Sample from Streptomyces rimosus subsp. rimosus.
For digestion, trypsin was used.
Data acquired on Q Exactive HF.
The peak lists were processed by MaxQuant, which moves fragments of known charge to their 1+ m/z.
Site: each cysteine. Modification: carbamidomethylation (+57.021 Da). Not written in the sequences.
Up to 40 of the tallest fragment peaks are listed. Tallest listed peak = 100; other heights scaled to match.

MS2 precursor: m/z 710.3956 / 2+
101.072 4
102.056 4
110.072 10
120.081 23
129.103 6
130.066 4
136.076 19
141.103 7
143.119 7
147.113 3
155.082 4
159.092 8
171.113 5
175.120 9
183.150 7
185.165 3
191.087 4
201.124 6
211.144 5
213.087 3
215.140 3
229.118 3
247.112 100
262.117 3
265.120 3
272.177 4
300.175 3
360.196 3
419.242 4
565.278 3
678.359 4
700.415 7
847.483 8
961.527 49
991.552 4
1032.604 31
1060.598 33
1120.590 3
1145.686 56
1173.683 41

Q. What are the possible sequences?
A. YVRPIAFNVLPM
Confidence: 0.99
Other possibilities: none

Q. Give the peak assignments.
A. Imm-F 120.08; Imm-Y 136.08; internal PI-CO 183.15; internal PI 211.14; y(2) 247.11; internal FN 262.12; y(3) 360.20; b(3) 419.24; b(6) 700.42; b(7) 847.48; b(8) 961.53; a(9) 1032.60; b(9) 1060.60; a(10) 1145.69; b(10) 1173.68

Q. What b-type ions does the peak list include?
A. b3, b6, b7, b8, b9 and b10.